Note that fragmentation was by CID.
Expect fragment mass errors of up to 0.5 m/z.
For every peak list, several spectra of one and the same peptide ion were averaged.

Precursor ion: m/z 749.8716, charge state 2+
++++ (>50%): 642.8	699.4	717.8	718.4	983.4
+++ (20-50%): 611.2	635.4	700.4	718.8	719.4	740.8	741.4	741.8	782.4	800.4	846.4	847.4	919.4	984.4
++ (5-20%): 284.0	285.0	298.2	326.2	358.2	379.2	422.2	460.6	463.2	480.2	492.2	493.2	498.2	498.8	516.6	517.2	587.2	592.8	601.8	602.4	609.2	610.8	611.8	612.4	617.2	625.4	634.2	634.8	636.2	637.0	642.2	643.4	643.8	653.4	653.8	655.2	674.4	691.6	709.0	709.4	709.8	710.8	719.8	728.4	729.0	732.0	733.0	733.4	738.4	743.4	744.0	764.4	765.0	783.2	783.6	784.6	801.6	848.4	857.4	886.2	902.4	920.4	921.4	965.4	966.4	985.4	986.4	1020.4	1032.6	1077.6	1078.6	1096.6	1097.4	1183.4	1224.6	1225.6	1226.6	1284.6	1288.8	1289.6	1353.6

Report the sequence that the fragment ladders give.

The precursor at m/z 749.8716 with charge 2+ has a neutral mass of 1497.729 Da.

y series | from C-terminus | start H2O + H+ (19.018):
y(n) 422.2: +403.2 = a stretch that the mass alone does not identify
y(n) 642.2: +220.0 = a gap that fits G + Y (order open)
y(n) 699.4: +57.2 = G
y(n) 846.4: +147.0 = F
y(n) 983.4: +137.0 = H
y(n) 1096.6: +113.2 = L/I
y(n) 1183.4: +86.8 = S
y(n) 1284.6: +101.2 = T
Step from the final y ion to the whole peptide (MH+): 214.1 = a gap that fits D + V, or L/I + T (order open)

b ions: N-terminus first, starting mass one proton (1.007):
b(n) 653.4: +652.4 = a stretch that the mass alone does not identify
b(n) 800.4: +147.0 = F
b(n) 857.4: +57.0 = G
b(n) 1077.6: +220.2 = a gap that fits G + Y (order open)
b(n) 1224.6: +147.0 = tentatively F, or M(+15.99)
What remains between the final b ion and the whole peptide (MH+, less water)? 256.1 = tentatively K/Q + K/Q

So far the sequence reads {214.1}TSLHFG{220.2}{147.0}{256.1}, with masses in place of the unread parts. L is written for L/I.

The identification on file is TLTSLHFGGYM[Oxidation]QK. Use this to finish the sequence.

214.1 Da is TL, whose residues add up to 214.132.
220.2 Da is GY, whose residues add up to 220.085.
147.0 Da is M[Oxidation], whose residues add up to 147.035.
256.1 Da is QK, whose residues add up to 256.154.
The whole peptide comes to 1497.729 Da, against 1497.729 measured.

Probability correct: 99%
Marked peaks: 298.2 [b3-H2O+], 422.2 [y3+], 492.2 [y8++], 498.2 [b5-H2O+], 635.4 [b6-H2O+], 642.2 [y5+], 642.8 [y11++], 653.4 [b6+], 699.4 [y6+], 700.4 [y6+ M+1], 740.8 [p-H2O++], 782.4 [b7-H2O+], 800.4 [b7+], 801.6 [b7+ M+1], 846.4 [y7+], 847.4 [y7+ M+1], 857.4 [b8+], 983.4 [y8+], 984.4 [y8+ M+1], 1077.6 [b10+], 1096.6 [y9+], 1183.4 [y10+], 1224.6 [b11+], 1225.6 [b11+ M+1], 1284.6 [y11+]